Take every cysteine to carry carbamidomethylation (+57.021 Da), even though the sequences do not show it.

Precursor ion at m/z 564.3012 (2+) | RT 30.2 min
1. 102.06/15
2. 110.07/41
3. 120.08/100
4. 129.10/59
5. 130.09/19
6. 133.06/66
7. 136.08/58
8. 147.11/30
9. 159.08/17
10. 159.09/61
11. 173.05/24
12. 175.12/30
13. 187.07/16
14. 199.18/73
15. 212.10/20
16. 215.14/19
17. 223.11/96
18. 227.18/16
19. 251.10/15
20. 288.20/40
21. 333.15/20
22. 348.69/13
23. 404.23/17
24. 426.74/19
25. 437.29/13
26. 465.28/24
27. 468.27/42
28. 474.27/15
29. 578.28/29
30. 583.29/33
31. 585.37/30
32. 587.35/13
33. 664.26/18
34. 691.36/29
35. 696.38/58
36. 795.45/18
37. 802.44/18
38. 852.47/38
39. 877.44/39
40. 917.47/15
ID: AGFGVIDHVGR
Certainty: secure, 99%
Elemental formula: C50H78N16O14
Monoisotopic mass: 1126.5883 Da
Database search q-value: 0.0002
Protein: Conserved protein (Rv3169, O53319)
Location: 326-336
Organism: Mycobacterium tuberculosis
Measured neutral mass: 1126.588 Da
Order taken from the database: A1-F3, H8-G10
Peak labels: y1 (175.12); y4 (468.27); y5 (583.29); y6 (696.38); y6++ (348.69); y7 (795.45); y8 (852.47); y8++ (426.74); b4 (333.15); imm(H) (110.07); imm(F) (120.08)

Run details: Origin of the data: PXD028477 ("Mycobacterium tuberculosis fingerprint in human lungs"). Species in the dataset: Homo sapiens and Mycobacterium tuberculosis H37Rv. Sample details: material: exhaled breath condensate; extract: total protein, trypsin digest. The protease used was trypsin. The spectra were recorded on Q Exactive HF-X.